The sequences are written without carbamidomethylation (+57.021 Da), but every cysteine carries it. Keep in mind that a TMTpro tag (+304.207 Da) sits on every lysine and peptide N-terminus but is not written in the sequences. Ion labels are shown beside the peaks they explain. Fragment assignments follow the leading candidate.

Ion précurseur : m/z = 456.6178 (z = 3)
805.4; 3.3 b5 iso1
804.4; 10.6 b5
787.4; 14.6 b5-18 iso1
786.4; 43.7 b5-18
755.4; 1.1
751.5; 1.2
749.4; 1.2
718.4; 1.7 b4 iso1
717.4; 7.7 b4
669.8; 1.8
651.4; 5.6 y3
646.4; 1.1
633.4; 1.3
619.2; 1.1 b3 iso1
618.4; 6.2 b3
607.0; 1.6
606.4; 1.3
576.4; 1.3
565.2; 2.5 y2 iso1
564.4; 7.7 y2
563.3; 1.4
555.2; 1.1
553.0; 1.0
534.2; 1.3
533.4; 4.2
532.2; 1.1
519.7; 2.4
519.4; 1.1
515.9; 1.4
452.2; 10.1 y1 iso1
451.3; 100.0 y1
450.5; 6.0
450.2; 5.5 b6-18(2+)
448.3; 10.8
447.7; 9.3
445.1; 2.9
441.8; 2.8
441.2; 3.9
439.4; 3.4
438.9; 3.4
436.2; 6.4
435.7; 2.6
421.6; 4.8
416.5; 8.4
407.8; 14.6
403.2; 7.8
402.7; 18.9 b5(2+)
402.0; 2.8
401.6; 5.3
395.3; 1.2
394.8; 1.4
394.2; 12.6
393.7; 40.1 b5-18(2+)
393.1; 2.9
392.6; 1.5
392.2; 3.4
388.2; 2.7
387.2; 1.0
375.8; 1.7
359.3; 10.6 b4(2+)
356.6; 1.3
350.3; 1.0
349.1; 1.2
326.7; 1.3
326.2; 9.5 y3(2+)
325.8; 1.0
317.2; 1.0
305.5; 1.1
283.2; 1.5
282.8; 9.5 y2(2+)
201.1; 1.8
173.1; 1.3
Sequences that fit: {"TPDVSIK": "high"}
Monoisotopic mass: 1366.8317 Da
Intensity explained: 65%
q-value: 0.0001
Protein match: Secreted protein (KY5_3790c, A0A291QB71)
Residues: 48-54
Organism: Streptomyces formicae
Order taken from the database: T1-D3

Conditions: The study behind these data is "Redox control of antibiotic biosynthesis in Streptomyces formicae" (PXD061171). Sample from Streptomyces formicae. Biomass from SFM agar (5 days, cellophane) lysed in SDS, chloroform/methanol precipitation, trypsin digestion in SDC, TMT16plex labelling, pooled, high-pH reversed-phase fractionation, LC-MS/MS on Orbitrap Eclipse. The sample: material: whole-cell biomass; medium: SFM agar; time: 5 days growth. Digestion enzyme: trypsin. MS instrument: Orbitrap Eclipse | fragmentation: CID. Expect fragment mass errors of up to 0.5 m/z.